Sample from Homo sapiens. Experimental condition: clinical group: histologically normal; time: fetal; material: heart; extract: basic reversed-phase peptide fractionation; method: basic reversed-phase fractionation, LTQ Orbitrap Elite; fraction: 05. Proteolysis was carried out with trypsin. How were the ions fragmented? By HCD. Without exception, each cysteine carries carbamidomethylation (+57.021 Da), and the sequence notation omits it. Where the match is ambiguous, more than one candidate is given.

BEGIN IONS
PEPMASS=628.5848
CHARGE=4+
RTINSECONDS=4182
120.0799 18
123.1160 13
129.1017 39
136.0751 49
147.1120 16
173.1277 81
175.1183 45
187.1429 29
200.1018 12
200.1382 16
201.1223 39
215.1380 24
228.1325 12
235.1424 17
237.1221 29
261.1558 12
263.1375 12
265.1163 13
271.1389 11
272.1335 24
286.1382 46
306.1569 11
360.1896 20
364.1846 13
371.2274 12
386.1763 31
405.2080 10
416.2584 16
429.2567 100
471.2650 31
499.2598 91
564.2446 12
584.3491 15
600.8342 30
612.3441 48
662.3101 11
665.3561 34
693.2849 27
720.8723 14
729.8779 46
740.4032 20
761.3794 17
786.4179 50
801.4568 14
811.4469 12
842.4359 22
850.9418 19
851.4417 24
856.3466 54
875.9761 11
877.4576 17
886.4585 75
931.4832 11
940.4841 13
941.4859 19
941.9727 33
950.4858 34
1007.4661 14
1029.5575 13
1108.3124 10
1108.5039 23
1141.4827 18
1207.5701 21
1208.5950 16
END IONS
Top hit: RN[Deamidated]NLLQAELEELRAVVEQTER
Conf.: 85%
Other candidates: RNN[Deamidated]LLQAELEELRAVVEQTER (confidence 10%)
The doubt is over which residue is modified.
Mass error: +0.5 ppm
Intensity explained: 50%
Neutral mass: 2510.310 Da
Ion assignments for the first candidate: 175.12 = y1 | 405.21 = y3 | 662.31 = y5 | 761.38 = y6 | 931.48 = y8 | 600.83 = y10++ | 665.36 = y11++ | 729.88 = y12++ | 786.42 = y13++ | 850.94 = y14++ | 886.46 = y15++ | 950.49 = y16++ | 272.13 = b2 | 386.18 = b3 | 499.26 = b4 | 612.34 = b5 | 740.40 = b6 | 811.45 = b7 | 940.48 = b8 | 875.98 = b15++ | 842.44 = y7-H2O | 720.87 = y12-H2O++ | 877.46 = y15-H2O++ | 941.49 = y16-H2O++ | 941.97 = y16-NH3++ | 471.27 = a4 | 584.35 = a5 | 200.10 = int. QA | 200.14 = int. NL-CO | 228.13 = int. NL | 851.44 = y14++ iso1